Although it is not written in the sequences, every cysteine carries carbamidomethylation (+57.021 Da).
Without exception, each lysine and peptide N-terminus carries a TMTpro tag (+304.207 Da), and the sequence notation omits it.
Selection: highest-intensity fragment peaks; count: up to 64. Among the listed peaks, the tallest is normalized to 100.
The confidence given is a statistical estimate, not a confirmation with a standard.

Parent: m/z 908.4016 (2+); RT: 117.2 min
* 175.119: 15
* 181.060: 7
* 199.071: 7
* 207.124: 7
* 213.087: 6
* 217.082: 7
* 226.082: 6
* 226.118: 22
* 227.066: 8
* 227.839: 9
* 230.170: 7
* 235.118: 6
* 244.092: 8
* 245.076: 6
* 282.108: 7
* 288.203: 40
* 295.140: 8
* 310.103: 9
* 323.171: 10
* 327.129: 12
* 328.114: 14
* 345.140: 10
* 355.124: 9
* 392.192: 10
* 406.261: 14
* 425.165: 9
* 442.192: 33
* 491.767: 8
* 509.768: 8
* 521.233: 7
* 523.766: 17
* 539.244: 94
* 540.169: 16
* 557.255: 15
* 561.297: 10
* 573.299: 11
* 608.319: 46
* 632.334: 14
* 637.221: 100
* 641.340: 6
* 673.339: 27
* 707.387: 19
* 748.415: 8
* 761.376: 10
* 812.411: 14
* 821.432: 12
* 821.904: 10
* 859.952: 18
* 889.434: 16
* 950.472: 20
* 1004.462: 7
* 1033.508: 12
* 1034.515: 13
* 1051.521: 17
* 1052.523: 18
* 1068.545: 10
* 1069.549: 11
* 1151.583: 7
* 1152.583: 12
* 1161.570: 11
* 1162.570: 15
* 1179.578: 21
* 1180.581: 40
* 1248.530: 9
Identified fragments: 217.082 y2-H3PO4, 226.082 NE-H2O internal, 226.118 QP internal, 244.092 NE internal, 323.171 QPP internal, 345.140 y3-H3PO4, 406.261 b1, 442.192 y4-H3PO4, 539.244 y5-H3PO4, 540.169 y4, 608.319 b3, 637.221 y5, 707.387 b4, 821.432 b5, 950.472 b6, 1033.508 b7-H2O, 1034.515 b7-H2O M+1, 1051.521 b7, 1052.523 b7 M+1, 1151.583 a8, 1161.570 b8-H2O, 1162.570 b8-H2O M+1, 1179.578 b8
Candidates, best first:
- TSDVNETQPPQS[Phospho]E, 99%
Modifications: phosphorylation on S12; Molecular formula: C65[13C]7H116N17[15N]2O33P; Error: -0.5 ppm; Explained intensity: 52%; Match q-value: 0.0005; Source protein: Myosin-10 (MYH10, P35580); Protein positions: 1964-1976; Organism: Homo sapiens; Precursor neutral mass: 1814.789 Da

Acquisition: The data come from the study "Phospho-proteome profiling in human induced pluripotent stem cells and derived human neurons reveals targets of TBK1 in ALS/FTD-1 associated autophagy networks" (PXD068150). Organism(s): Homo sapiens. Experimental condition: method: TMTpro 18-plex, Orbitrap HCD MS2. Digestion protease: trypsin. Fragmented using HCD.